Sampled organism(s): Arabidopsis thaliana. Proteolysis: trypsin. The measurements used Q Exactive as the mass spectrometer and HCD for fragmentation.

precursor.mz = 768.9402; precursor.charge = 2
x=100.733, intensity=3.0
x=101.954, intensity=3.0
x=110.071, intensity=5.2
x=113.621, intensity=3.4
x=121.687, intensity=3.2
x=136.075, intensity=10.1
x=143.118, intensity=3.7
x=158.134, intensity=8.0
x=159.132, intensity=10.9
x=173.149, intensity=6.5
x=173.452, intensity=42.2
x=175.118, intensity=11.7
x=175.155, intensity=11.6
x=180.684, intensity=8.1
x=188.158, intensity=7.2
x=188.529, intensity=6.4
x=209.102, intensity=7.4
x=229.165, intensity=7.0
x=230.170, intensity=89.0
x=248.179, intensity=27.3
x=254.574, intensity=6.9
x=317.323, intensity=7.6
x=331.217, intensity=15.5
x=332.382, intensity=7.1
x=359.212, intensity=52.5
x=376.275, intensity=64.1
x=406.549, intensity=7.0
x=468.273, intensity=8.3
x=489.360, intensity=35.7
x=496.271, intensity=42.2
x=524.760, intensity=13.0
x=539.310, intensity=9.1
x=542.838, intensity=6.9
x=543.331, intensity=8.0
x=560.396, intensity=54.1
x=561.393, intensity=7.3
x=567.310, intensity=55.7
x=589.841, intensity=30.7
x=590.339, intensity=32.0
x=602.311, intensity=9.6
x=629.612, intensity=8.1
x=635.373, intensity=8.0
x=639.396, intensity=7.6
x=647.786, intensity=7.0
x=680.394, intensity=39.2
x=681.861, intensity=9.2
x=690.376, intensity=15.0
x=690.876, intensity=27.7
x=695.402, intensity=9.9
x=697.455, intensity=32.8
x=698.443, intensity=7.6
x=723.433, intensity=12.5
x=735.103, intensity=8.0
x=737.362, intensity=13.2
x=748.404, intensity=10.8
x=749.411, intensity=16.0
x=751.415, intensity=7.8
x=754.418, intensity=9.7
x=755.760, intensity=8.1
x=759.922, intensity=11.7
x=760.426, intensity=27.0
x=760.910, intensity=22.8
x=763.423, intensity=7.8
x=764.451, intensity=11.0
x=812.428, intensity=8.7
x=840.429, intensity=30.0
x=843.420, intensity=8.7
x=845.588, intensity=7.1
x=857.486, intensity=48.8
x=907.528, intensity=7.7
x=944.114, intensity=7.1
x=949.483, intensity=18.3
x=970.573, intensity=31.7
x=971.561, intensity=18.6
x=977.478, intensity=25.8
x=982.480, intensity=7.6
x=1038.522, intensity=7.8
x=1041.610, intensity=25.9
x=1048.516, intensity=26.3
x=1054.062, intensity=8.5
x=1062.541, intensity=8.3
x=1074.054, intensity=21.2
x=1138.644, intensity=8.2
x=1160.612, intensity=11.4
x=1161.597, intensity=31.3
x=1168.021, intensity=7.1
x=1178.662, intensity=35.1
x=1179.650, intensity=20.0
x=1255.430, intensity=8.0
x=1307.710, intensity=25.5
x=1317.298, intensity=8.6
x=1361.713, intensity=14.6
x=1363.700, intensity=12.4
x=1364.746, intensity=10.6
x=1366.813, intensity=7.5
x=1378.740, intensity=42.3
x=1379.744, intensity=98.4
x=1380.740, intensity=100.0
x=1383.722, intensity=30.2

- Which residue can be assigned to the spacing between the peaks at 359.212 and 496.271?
  Peak-to-peak difference 137.059; matches histidine (H), residue mass 137.059.

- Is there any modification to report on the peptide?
  Yep: a TMT 6/10/11-plex tag on the N-terminus, carbamidomethylation on C5 and a TMT 6/10/11-plex tag on K9.

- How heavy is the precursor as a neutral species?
  1535.866 Da, i.e. (m/z − 1.00728) × 2.

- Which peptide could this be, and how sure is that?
  [+229.1629]-EHALC[+57.0215]HALK[+229.1629]
Match probability: 99%
Lower-ranked matches: -

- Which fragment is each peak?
  230.170 [cleaved tag]; 376.275 [y1]; 567.310 [b3]; 560.396 [y3]; 359.212 [b1]; 857.486 [y5]; 496.271 [b2]; 680.394 [b4]; 489.360 [y2]; 1178.662 [y8]; 697.455 [y4]; 590.339 [y8^2 M+1]; 970.573 [y6]; 1161.597 [b8]; 589.841 [y8^2]; 840.429 [b5]; 760.426 [parent-NH3^2]; 1048.516 [b7]; 1041.610 [y7]; 977.478 [b6]; 949.483 [a6]; 331.217 [a1]; 524.760 [b7^2]; 759.922 [parent-H2O^2]; 539.310 [a3]; 812.428 [a5]; 468.273 [a2]; 209.102 [int. HA]; 110.071 [imm. H]